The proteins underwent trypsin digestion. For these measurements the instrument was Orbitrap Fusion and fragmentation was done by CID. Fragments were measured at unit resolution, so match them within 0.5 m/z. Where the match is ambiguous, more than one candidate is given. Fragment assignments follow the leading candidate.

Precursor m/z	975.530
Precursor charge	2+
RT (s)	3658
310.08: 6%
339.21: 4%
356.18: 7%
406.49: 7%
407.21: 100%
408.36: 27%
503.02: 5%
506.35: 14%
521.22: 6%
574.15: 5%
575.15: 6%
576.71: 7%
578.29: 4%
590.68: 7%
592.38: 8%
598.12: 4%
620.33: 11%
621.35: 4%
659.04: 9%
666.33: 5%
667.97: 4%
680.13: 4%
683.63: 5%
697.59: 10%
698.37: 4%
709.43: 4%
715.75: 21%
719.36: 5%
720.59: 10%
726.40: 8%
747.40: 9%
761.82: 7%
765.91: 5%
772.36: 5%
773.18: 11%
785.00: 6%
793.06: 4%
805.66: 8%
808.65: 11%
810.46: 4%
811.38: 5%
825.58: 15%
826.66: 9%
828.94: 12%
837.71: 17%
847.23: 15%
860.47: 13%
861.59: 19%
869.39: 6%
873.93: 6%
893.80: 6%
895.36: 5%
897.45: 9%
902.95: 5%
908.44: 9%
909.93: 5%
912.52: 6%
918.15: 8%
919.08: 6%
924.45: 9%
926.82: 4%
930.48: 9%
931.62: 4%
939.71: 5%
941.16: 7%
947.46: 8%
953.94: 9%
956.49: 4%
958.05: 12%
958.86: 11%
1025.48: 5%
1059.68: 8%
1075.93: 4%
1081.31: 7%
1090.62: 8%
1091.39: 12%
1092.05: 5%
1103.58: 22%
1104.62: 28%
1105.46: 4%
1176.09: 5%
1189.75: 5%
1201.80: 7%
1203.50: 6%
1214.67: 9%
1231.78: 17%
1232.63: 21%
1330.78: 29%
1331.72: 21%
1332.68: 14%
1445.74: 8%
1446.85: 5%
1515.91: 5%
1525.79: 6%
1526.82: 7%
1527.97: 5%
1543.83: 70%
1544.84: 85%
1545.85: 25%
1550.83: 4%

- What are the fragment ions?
  310.08 = y2; 407.21 = y3; 506.35 = y4; 747.40 = y6; 860.47 = y7; 1103.58 = y9; 1231.78 = y10; 1330.78 = y11; 715.75 = y12 2+; 1544.84 = y13; 773.18 = y13 2+; 837.71 = y14 2+; 521.22 = b4; 620.33 = b5; 719.36 = b6; 847.23 = b7; 1090.62 = b9; 1203.50 = b10; 1543.83 = b13; 1214.67 = y10-NH3; 1525.79 = b13-H2O; 592.38 = a5; 408.36 = y3 M+1; 621.35 = b5 M+1; 1545.85 = y13 M+1

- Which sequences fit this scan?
  FEEDVVQKDIQLVPYK
P(correct): 99%
Could also be: nothing close